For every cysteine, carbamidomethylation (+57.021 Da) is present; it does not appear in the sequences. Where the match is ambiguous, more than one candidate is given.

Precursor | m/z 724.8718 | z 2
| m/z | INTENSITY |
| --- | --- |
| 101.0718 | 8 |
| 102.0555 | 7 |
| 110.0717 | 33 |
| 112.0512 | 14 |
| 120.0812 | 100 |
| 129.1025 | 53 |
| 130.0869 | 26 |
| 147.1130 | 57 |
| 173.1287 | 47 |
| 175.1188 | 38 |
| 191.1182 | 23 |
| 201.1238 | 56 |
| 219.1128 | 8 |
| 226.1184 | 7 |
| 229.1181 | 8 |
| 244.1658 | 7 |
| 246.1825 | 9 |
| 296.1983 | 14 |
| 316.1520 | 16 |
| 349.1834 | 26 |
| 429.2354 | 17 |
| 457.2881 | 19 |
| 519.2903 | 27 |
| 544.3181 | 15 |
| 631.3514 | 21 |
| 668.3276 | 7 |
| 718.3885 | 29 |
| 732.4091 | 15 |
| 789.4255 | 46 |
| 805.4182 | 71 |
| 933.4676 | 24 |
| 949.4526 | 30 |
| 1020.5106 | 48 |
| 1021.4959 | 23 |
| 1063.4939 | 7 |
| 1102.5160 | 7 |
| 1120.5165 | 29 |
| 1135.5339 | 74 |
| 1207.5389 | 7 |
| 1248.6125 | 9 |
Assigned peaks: 147.11 (y1 +K) | 457.29 (y4 +GPR) | 544.32 (y5 +S) | 631.35 (y6 +S) | 718.39 (y7 +S) | 805.42 (y8 +S) | 933.47 (y9 +Q) | 1020.51 (y10 +S) | 1135.53 (y11 +D) | 1248.61 (y12 +I) | 668.33 (y13++ +S) | 201.12 (b2 +LS) | 429.24 (b4 +ID) | 129.10 (y1-H2O) | 130.09 (y1-NH3) | 296.20 (b3-H2O) | 173.13 (a2) | 229.12 (int(ID)) | 316.15 (int(SID)) | 101.07 (imm(Q))
Shortlist:
  LSIDSQSSSSGPRK (very strong)
Calculated monoisotopic mass: 1447.7267 Da; Bond coverage: 11 of 13; Species: Homo sapiens; Neutral mass: 1447.729 Da; Residues the ladder does not order: G11-R13

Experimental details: Sample from Homo sapiens. The sample: material: cell line; strain: HEYA8. The enzyme used for digestion was trypsin. The spectra were recorded with HCD fragmentation.